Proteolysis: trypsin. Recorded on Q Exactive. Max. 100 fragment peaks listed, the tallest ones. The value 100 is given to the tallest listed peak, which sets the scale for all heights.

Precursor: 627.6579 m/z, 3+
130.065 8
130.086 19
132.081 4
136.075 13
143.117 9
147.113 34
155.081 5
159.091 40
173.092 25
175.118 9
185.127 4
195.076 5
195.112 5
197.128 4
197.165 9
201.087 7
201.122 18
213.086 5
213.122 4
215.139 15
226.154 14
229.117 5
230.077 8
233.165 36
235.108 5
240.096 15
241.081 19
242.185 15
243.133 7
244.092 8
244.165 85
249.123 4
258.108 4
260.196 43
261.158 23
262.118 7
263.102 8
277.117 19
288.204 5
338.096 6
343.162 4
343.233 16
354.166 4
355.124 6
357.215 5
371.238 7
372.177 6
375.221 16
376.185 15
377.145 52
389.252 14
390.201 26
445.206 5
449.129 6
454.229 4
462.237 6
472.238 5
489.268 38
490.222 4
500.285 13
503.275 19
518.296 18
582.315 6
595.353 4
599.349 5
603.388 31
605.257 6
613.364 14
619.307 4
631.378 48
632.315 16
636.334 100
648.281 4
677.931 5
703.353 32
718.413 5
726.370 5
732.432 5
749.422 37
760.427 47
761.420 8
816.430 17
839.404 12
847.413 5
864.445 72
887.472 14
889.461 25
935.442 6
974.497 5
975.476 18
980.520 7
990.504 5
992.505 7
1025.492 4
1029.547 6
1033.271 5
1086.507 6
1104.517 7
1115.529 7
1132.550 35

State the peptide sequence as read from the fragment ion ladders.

Charge 3+ and m/z 627.6579 put the neutral mass of the precursor at 1879.952 Da.

y ions in order from the C-terminus, measured from water plus a proton (19.018):
y1 147.113: +128.095 = K
y2 260.196: +113.083 = L/I
y3 375.221: +115.025 = D
y4 489.268: +114.047 = N
y5 636.334: +147.066 = F
y6 749.422: +113.088 = L/I
y7 864.445: +115.023 = D
y8 992.505: +128.060 = Q
Delta (MH+ - last y): 888.45 = residues left unassigned

b series (read from the N-terminus; start 1.007, a proton):
b2 242.185: +241.178 = possibly K + L/I (order not shown)
b3 389.252: +147.067 = F
b4 518.296: +129.044 = E
b5 631.378: +113.082 = L/I
b6 760.427: +129.049 = E
b7 889.461: +129.034 = E
b9 1132.550: +243.089 = possibly D + Q, or E + N, or G + W (order not shown)

From these steps alone: <241.178>FELEEQDLFNDLK. Read L as L or I.

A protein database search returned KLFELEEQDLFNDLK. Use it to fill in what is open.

Gap 241.178 -> KL (241.179)
Whole peptide: calculated 1879.957 Da, measured 1879.952.

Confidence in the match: 99%
Interpreted peaks: {"y1-NH3": 130.086, "y1": 147.113, "internal DL-CO": 201.122, "internal EL-CO": 215.139, "internal DL": 229.117, "internal ND": 230.077, "internal LF-CO": 233.165, "internal EQ-H2O": 240.096, "b2": 242.185, "internal EL": 243.133, "internal QD": 244.092, "internal FE-CO": 249.123, "internal EQ": 258.108, "y2": 260.196, "internal LF": 261.158, "internal FN": 262.118, "internal FE": 277.117, "internal NDL": 343.162, "internal ELE-H2O": 354.166, "y3-H2O": 357.215, "b3-H2O": 371.238, "internal ELE": 372.177, "y3": 375.221, "internal DLF": 376.185, "internal FND": 377.145, "b3": 389.252, "internal LFE": 390.201, "y4-NH3": 472.238, "y4": 489.268, "b4-H2O": 500.285, "b4": 518.296, "a5": 603.388, "b5-H2O": 613.364, "y5-NH3": 619.307, "b5": 631.378, "y5": 636.334, "a6": 732.432, "y6": 749.422, "b6": 760.427, "y7-NH3": 847.413, "y7": 864.445, "b7": 889.461, "y8-H2O": 974.497, "y8-NH3": 975.476, "y8": 992.505, "y9-NH3": 1104.517, "b9-NH3": 1115.529, "b9": 1132.550}